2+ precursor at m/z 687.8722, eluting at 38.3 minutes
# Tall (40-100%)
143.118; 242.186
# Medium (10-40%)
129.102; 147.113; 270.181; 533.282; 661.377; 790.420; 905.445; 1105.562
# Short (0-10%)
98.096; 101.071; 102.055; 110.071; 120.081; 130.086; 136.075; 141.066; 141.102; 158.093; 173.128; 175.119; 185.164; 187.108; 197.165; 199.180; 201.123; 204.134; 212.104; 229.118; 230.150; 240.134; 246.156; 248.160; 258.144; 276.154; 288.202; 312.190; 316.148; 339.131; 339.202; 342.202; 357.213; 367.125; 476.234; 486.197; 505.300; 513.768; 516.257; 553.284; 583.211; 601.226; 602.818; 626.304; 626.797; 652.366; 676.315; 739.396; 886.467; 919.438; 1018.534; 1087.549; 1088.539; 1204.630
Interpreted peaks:
ion	m/z
y1	175.119
y4	533.282
y5	661.377
y6	790.420
y7	905.445
y8	1018.534
y9	1105.562
y9 2+	553.284
y10	1204.630
y10 2+	602.818
b2	270.181
b3	357.213
y1-NH3	158.093
y4-NH3	516.257
y9-H2O	1087.549
y9-NH3	1088.539
b3-H2O	339.202
a1	143.118
a2	242.186
internal SI-CO	173.128
internal VS	187.108
internal SI	201.123
internal PN	212.104
internal ID	229.118
internal EK-CO	230.150
internal EK-H2O	240.134
internal EK	258.144
internal SID	316.148
E immonium	102.055
F immonium	120.081
Likeliest peptide: [+57.0215]-LVSIDEKPNFR
Probability correct: 70%

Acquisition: Organism(s): Escherichia coli. The peptides result from digestion with trypsin. Peptides were fragmented with HCD and the spectra were recorded on Q Exactive.